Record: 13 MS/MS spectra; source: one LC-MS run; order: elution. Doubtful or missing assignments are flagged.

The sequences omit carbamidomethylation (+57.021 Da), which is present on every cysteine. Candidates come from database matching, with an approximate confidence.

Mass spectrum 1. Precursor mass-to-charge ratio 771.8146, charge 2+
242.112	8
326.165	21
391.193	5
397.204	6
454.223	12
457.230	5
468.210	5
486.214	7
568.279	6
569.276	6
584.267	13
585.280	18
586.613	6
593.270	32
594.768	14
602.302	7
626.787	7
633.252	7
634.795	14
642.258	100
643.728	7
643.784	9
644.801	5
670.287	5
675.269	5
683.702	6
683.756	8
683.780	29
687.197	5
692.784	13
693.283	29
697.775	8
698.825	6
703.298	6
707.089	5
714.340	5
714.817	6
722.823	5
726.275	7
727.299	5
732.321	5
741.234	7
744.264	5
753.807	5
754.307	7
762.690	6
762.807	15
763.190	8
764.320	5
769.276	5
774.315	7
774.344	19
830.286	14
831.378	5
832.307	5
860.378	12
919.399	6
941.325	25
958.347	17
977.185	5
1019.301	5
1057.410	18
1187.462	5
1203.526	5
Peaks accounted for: 830.286 is y7 | 958.347 is y8 +Q | 1057.410 is y9 +V | 642.258 is y11++ +PE | 692.784 is y12++ +T | 486.214 is b5 | 585.280 is b6 +V | 732.321 is y7-H3PO4 | 860.378 is y8-H3PO4 | 941.325 is y8-NH3 | 593.270 is y11-H3PO4++ | 633.252 is y11-H2O++ | 643.784 is y12-H3PO4++ | 683.780 is y12-H2O++ | 727.299 is y13-H2O++ | 242.112 is b3-H2O | 468.210 is b5-H2O | 722.823 is precursor-H3PO4++ | 762.807 is precursor-H2O++ | 326.165 is internal PEV | 454.223 is internal PEVQ
ID: ASTPEVQSEQSS[+79.9663]GR (prob. 0.40); ASTPEVQSEQS[+79.9663]SGR (prob. 0.40); ASTPEVQS[+79.9663]EQSSGR (prob. 0.05)
The fragments leave the site open.

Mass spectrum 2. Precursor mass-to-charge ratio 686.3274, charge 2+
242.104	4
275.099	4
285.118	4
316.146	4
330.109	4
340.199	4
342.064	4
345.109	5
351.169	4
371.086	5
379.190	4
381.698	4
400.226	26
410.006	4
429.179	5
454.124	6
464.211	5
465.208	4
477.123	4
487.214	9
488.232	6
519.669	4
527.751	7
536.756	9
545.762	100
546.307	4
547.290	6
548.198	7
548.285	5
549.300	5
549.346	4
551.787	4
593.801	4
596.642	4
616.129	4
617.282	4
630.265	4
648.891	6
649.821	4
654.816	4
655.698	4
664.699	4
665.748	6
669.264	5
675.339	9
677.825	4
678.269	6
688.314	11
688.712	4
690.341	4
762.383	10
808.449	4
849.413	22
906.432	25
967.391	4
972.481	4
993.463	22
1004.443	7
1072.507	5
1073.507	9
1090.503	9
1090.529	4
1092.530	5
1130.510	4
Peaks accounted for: 400.226 is y3 +PQR | 547.290 is y4 +F | 762.383 is y6 +SQ | 381.698 is y6++ | 849.413 is y7 +S | 906.432 is y8 +G | 993.463 is y9 +S | 1090.529 is y10 +P | 545.762 is y10++ | 379.190 is b4 | 488.232 is y9-H2O++ | 1072.507 is y10-H2O | 536.756 is y10-H2O++ | 677.825 is precursor-NH3++
ID: GQ[-17.0265]LPSGSSQFPQR (prob. 0.70)

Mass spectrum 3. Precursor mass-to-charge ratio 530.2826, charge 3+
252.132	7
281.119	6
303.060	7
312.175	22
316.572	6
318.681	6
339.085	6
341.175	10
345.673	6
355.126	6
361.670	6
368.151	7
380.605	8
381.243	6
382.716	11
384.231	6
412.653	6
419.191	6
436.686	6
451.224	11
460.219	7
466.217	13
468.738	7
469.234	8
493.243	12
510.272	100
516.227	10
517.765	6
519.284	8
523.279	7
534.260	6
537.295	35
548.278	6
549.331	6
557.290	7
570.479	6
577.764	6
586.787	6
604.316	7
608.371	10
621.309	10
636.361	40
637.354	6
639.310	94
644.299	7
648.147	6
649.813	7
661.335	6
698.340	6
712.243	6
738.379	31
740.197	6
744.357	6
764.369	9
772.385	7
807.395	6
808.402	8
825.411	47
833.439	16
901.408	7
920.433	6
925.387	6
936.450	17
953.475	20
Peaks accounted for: 312.175 is y2 +HR | 510.272 is y4 +PT | 639.310 is y5 +E | 738.379 is y6 +V | 825.411 is y7 +S | 953.475 is y8 +Q | 537.295 is b6 | 636.361 is b7 +V | 493.243 is y4-NH3 | 621.309 is y5-H2O | 807.395 is y7-H2O | 936.450 is y8-NH3 | 517.765 is y9-H2O++ | 519.284 is b6-H2O | 833.439 is b9-H2O | 608.371 is a7 | 341.175 is internal SPGV | 469.234 is internal PGVQS
ID: VT[-18.0106]ISPGVQSVEPTHR (prob. 0.50); VTIS[-18.0106]PGVQSVEPTHR (prob. 0.30)
The fragments leave the site open.

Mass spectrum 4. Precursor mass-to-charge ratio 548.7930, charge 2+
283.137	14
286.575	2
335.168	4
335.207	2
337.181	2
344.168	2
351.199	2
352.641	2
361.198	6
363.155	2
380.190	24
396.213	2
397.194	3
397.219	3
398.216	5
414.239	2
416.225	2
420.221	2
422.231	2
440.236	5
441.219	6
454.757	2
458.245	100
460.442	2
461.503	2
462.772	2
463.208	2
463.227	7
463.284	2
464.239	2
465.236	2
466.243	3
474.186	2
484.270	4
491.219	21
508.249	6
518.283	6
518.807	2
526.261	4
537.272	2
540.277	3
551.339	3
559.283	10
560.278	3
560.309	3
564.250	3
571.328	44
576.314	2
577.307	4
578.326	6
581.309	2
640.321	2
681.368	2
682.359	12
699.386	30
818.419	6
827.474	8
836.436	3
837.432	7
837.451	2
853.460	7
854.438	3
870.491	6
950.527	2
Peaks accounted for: 361.198 is y2 +WR | 458.245 is y3 +P | 571.328 is y4 +I | 699.386 is y5 +Q | 870.491 is y6 +K[+43.0058] | 484.270 is y7++ +P | 526.261 is b4 | 344.168 is y2-NH3 | 440.236 is y3-H2O | 441.219 is y3-NH3 | 682.359 is y5-NH3 | 853.460 is y6-NH3 | 950.527 is y7-NH3 | 380.190 is b3-H2O | 508.249 is b4-H2O | 540.277 is precursor-NH3++ | 397.219 is internal PK[+43.0058]Q
ID: EPK[+43.0058]QIPWR (prob. 0.90)

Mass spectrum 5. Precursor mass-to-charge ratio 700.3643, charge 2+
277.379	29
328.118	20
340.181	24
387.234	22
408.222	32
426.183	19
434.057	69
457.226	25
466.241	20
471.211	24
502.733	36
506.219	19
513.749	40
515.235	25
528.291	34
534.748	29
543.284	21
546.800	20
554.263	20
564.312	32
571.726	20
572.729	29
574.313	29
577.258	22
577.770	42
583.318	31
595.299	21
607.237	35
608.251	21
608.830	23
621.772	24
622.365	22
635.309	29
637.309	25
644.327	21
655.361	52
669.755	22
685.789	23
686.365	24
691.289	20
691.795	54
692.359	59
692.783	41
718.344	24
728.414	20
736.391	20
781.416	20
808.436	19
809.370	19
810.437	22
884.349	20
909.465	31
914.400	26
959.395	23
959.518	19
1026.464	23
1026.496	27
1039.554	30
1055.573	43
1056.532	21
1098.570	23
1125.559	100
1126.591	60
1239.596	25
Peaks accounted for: 574.313 is y5 | 1055.573 is y9 | 528.291 is y9++ | 1026.496 is b9 | 513.749 is b9++ | 1125.559 is b10 +V | 635.309 is y11-NH3++
ID: LCAPLRDEAVQK (prob. 0.30)

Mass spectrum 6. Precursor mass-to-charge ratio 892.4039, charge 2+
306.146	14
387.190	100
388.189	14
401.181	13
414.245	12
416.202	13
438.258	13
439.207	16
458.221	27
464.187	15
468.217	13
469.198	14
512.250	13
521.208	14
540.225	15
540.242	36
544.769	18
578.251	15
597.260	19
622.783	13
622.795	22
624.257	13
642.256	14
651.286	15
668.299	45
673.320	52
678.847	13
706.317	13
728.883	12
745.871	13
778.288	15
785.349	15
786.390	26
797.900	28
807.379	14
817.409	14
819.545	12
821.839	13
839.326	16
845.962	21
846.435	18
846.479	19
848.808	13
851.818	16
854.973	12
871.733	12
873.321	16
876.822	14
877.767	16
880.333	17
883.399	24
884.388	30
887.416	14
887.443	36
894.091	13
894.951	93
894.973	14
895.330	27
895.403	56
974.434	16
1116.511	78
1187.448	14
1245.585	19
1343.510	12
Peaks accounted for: 387.190 is y3 +PDR | 673.320 is y6 +NTA | 786.390 is y7 +L | 887.443 is y8 +T | 1116.511 is y10 +NN[+0.9840] | 622.795 is y11++ +Q | 540.242 is b5 | 668.299 is b6 +Q | 651.286 is b6-NH3 | 880.333 is b8-NH3 | 512.250 is a5 | 883.399 is precursor-H2O++
ID: ATGFYQNN[+0.9840]TLNTAPDR (prob. 0.35)

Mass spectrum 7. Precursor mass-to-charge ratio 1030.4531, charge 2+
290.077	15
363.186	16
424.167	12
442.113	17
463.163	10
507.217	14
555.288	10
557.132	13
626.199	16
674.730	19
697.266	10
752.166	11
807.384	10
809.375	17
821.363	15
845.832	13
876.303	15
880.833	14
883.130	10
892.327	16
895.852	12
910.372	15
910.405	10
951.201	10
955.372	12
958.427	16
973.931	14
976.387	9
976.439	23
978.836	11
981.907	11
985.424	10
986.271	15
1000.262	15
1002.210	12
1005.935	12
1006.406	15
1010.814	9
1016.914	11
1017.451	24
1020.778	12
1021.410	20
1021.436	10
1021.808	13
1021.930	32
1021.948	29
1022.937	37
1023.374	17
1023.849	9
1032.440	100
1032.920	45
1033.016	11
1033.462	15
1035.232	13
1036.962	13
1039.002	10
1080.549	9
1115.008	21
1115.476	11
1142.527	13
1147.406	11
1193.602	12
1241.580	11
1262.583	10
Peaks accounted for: -
ID: unassigned

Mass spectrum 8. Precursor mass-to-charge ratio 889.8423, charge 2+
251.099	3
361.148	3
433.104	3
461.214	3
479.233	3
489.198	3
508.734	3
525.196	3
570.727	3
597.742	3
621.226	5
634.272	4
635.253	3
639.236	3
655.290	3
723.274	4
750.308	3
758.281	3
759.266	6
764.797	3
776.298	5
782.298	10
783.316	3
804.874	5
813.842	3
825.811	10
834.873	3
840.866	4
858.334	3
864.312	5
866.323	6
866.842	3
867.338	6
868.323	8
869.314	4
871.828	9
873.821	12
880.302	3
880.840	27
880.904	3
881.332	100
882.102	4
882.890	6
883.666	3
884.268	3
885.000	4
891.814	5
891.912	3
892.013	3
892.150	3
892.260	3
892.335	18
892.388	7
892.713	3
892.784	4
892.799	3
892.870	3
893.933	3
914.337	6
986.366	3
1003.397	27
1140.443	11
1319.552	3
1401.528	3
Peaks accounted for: 866.323 is y7 | 1003.397 is y8 +H | 1140.443 is y9 +H | 570.727 is y9++ | 635.253 is y10++ +E | 782.298 is y12++ +YM | 825.811 is y13++ +S | 639.236 is b5 | 776.298 is b6 +H | 986.366 is y8-NH3 | 361.148 is b3-H2O | 621.226 is b5-H2O | 758.281 is b6-H2O | 759.266 is b6-NH3 | 880.840 is precursor-H2O++ | 881.332 is precursor-NH3++ | 251.099 is internal SY
ID: QSYMEHHCNNSTDR (prob. 0.85)

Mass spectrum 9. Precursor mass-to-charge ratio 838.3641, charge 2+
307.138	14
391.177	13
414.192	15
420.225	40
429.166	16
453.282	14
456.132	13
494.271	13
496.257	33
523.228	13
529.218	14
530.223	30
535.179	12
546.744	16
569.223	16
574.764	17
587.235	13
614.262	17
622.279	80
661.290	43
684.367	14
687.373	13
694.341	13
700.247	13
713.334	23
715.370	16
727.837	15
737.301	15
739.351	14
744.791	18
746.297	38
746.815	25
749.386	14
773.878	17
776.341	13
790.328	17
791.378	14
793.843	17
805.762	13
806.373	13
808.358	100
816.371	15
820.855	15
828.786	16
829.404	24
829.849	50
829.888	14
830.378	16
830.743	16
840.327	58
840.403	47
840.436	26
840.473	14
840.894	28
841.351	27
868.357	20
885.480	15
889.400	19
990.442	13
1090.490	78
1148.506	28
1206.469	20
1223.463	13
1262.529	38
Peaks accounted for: 307.138 is y2 +CK | 420.225 is y3 +I | 622.279 is y5 +SD | 808.358 is y6 +W | 1090.490 is y9 +PGQ | 1262.529 is y11 +N[+0.9840]G | 746.297 is y13++ +ND | 414.192 is b4 | 529.218 is b5 +N[+0.9840] | 868.357 is b9 | 737.301 is y13-H2O++ | 793.843 is y14-H2O++ | 569.223 is b6-NH3 | 829.849 is precursor-NH3++
ID: AINDN[+0.9840]GPGQWSDICK (prob. 0.98)

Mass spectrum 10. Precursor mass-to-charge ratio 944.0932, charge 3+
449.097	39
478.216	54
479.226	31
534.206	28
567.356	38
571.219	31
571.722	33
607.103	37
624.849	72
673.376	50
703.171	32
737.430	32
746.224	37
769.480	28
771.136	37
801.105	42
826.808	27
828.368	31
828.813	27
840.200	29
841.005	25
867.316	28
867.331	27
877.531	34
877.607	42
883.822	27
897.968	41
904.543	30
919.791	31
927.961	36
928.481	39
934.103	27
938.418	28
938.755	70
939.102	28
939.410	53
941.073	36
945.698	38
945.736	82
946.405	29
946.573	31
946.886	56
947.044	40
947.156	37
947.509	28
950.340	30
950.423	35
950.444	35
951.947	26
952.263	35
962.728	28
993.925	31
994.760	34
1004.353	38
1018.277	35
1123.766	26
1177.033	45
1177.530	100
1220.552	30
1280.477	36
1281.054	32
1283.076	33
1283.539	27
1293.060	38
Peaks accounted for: 478.216 is y4 | 867.331 is y7 +CNN[+0.9840] | 571.219 is y9++ +HH | 1281.054 is y22++ | 567.356 is b5 | 1177.033 is b20++ | 1220.552 is b21++ +S | 624.849 is b12-H2O++ | 938.418 is precursor-NH3+++ | 571.722 is y9++ iso1 | 938.755 is precursor-NH3+++ iso1 | 1177.530 is b20++ iso1
ID: IRPISSIGQVQSYMEHHCNN[+0.9840]STDR (prob. 0.55)

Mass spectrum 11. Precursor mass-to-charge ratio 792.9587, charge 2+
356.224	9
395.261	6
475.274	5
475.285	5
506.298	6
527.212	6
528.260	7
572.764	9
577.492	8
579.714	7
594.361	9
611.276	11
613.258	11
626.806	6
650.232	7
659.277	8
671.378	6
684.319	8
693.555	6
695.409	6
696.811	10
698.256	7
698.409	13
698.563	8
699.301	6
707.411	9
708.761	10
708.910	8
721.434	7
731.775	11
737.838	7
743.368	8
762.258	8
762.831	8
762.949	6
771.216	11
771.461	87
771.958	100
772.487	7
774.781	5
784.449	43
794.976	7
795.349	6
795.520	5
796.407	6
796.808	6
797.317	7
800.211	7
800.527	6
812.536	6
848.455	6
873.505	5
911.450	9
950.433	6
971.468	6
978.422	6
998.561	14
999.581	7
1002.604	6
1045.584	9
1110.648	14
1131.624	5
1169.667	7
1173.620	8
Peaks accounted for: -
ID: unknown

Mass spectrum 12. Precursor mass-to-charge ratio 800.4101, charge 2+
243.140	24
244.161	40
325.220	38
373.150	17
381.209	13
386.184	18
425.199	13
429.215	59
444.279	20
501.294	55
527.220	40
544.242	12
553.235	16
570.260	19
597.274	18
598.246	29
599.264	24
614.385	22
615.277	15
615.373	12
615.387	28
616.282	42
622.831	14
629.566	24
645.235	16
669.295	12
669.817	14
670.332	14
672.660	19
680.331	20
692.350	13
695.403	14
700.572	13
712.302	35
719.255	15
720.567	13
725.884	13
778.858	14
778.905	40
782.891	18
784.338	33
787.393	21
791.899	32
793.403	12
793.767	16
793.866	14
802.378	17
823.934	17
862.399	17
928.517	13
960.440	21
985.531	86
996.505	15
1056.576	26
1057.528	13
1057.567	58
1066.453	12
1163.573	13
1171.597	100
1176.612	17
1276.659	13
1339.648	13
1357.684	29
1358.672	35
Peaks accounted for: 244.161 is y2 +PK | 444.279 is y4 +SL | 501.294 is y5 +G | 614.385 is y6 +L | 985.531 is y9 +WNA | 1056.576 is y10 +A | 1171.597 is y11 +D | 1357.684 is y12 +W | 243.140 is b2 +AK[+43.0058] | 429.215 is b3 +W | 544.242 is b4 +D | 615.277 is b5 +A | 527.220 is b4-NH3 | 597.274 is b5-H2O | 598.246 is b5-NH3 | 784.338 is b6-NH3 | 570.260 is b10-NH3++ | 1339.648 is b12-NH3 | 669.817 is b12-H2O++ | 670.332 is b12-NH3++ | 791.899 is precursor-NH3++
ID: AK[+43.0058]WDAWNALGSLPK (prob. 0.90)

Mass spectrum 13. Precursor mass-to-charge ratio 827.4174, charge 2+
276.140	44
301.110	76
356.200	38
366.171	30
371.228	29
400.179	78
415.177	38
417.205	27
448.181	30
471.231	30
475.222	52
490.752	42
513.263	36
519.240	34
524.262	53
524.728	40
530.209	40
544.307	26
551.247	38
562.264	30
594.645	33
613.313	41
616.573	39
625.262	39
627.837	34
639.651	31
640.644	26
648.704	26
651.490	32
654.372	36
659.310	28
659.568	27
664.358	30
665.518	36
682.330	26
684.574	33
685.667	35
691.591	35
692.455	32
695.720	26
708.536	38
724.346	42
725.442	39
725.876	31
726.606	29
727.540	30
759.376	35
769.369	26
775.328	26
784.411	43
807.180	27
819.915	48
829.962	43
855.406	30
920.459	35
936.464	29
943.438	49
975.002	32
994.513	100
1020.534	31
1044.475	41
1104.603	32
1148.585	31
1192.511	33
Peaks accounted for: -
ID: none found

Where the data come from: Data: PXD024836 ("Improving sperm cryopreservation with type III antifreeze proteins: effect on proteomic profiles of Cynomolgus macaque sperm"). Experimental condition: organism: Macaca fascicularis; material: sperm. The protein sample was treated with trypsin for digestion. Instrument = timsTOF Pro.